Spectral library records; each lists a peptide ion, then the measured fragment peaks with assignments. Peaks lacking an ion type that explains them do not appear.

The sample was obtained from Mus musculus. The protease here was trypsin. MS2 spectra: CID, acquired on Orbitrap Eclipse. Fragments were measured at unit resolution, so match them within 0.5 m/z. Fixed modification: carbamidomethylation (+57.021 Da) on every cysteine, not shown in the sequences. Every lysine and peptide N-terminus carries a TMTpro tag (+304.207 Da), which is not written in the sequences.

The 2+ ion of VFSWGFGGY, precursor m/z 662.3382
add_peak(1028.62, 999) b6
add_peak(653.47, 644) prec-18^2+
add_peak(824.52, 557) b4
add_peak(500.39, 333) y5
add_peak(551.33, 218) b2
add_peak(296.29, 212) y3
add_peak(404.38, 199) b1
add_peak(638.45, 193) b3
add_peak(443.22, 173) y4
add_peak(773.33, 154) y7
add_peak(686.48, 106) y6
ID confidence: very high, 99%

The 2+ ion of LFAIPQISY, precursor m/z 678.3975
add_peak(749.68, 999) b4
add_peak(607.51, 699) y5
add_peak(974.77, 67) b6
add_peak(565.44, 44) b2
add_peak(1087.78, 40) b7
add_peak(269.15, 33) y2
ID confidence: very high, 98%

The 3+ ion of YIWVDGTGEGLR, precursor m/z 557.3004
add_peak(545.45, 999) y10^2+
add_peak(433.92, 952) b4^2+
add_peak(767.53, 832) b3
add_peak(384.29, 584) b3^2+
add_peak(804.51, 465) y8
add_peak(581.41, 448) b2
add_peak(531.57, 363) y5
add_peak(689.46, 213) y7
add_peak(866.63, 168) b4
add_peak(885.53, 159) y9-18
add_peak(443.35, 146) y9-18^2+
add_peak(393.78, 144) y8-18^2+
add_peak(452.18, 137) y9^2+
add_peak(345.22, 136) y3 or y7^2+
add_peak(589.93, 127) b8-18^2+
add_peak(570.61, 117) b7^2+
add_peak(491.46, 117) b5^2+
add_peak(519.98, 106) b6^2+
add_peak(768.52, 102) b3 M+1
add_peak(692.01, 99) b10^2+
add_peak(402.74, 94) y8^2+
add_peak(663.38, 88) b9^2+
add_peak(748.64, 86) b11^2+
add_peak(671.41, 82) y7-18
add_peak(474.38, 76) y4
add_peak(336.30, 62) y7-18^2+
add_peak(903.56, 59) y9
add_peak(632.51, 58) y6
add_peak(981.60, 54) b5
add_peak(867.58, 52) b4 M+1
ID confidence: very high, 99%

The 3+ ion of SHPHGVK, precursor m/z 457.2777
add_peak(529.44, 999) b2
add_peak(607.59, 955) y3
add_peak(421.49, 943) y5^2+
add_peak(382.17, 422) b4^2+
add_peak(451.47, 390) y1
add_peak(410.91, 252) b5^2+
add_peak(373.01, 208) y4^2+
add_peak(550.70, 168) y2
add_peak(511.37, 127) b2-18
add_peak(530.56, 114) b2 M+1
ID confidence: very high, 98%